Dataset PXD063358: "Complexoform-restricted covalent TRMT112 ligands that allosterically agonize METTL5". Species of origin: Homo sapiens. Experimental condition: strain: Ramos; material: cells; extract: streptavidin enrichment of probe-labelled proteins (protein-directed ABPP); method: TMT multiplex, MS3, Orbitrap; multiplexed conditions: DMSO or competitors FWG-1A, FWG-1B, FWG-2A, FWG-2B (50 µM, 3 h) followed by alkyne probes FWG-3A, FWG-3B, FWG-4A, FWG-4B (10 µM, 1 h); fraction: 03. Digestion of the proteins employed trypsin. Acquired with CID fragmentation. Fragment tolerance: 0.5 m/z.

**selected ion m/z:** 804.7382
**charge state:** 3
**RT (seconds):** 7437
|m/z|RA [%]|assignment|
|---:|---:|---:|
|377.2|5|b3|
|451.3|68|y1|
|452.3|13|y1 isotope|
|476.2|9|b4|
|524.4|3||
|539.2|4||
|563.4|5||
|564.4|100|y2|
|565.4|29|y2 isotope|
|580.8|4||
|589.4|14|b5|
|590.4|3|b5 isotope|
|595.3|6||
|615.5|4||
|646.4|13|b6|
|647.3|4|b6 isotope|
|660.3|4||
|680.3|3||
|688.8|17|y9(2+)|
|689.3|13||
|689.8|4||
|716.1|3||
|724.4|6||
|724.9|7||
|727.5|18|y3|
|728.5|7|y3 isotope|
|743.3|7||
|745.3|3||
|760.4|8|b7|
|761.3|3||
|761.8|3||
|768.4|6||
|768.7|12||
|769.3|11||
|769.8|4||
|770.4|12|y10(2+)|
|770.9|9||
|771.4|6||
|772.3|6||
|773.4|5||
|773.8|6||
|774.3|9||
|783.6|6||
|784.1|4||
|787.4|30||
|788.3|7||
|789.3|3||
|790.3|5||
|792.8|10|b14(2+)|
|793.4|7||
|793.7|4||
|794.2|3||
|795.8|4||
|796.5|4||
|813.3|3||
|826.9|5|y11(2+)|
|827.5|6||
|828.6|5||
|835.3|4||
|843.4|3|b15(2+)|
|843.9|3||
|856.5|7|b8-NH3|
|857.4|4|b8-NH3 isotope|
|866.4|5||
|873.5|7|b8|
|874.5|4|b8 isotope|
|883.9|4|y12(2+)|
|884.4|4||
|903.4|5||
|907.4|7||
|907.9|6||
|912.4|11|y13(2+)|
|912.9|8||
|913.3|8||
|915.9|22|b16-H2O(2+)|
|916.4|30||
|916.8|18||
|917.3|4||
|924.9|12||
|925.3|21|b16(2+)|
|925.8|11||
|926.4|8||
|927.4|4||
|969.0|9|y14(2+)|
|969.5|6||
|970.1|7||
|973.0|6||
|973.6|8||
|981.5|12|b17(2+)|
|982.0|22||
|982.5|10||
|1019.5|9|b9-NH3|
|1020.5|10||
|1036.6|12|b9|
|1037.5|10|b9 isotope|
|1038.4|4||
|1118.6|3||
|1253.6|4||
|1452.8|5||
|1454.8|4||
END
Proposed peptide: TFQVLGNLYSEGDC[Carbamidomethyl]TYLK[TMTpro]
P(correct): 99%
Modifications: carbamidomethylation on C14 and a TMTpro tag on K18
Molecular formula: C102[13C]7H167N23[15N]2O34S
Calculated mass: 2411.2004 Da
Mass error: -3.1 ppm
Intensity explained: 50%
Bond coverage: 11 of 17
Source protein: Methylcrotonoyl-CoA carboxylase subunit alpha, mitochondrial (MCCC1, Q96RQ3)
Species: Homo sapiens
Measured neutral mass: 2411.193 Da
Order not shown by the fragments: T1-Q3, S10-C14